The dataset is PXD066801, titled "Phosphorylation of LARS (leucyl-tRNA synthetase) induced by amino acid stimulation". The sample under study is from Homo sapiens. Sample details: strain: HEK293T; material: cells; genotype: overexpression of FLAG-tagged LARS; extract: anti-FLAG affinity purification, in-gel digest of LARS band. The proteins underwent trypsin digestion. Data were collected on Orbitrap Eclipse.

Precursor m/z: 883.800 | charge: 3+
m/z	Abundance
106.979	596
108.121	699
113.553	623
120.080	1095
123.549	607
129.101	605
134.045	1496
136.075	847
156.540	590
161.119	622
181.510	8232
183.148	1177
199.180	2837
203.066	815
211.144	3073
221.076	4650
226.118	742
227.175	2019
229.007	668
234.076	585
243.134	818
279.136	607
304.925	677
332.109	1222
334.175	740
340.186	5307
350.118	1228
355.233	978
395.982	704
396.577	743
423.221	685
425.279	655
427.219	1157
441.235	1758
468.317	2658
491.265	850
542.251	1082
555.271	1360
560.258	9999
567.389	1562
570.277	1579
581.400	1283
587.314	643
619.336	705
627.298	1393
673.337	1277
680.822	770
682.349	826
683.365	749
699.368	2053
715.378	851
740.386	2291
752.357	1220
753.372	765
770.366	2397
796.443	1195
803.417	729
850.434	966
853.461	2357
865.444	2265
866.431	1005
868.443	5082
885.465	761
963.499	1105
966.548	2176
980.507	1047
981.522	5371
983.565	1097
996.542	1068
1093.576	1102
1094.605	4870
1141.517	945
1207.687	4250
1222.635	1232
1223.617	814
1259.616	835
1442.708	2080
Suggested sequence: IIPTLEEGLQLPSPTATSQLPLESD
Reliability: near certain, 99%
Mods: none
Chemical formula: C117H193N27O42
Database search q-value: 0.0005
Protein match: Heterogeneous nuclear ribonucleoprotein K (HNRNPK, P61978)
Species: Homo sapiens
Order not fixed by the main ion series: P3-T4, L5-E7, P12-Q19, P21-L22
Explained peaks: {"134.045": "y1+", "199.180": "a2+", "203.066": "y2-H2O+", "221.076": "y2+", "227.175": "b2+", "332.109": "y3-H2O+", "340.186": "int(PLE)", "350.118": "y3+", "355.233": "int(LQL)", "425.279": "b4+", "427.219": "int(PLES)", "441.235": "int(PTLE)", "542.251": "y5-H2O+", "560.258": "y5+", "570.277": "int(PTLEE)", "627.298": "int(PTLEEG)", "673.337": "y6+", "796.443": "b7+", "853.461": "b8+", "966.548": "b9+", "1094.605": "b10+", "1207.687": "b11+", "1442.708": "y14+"}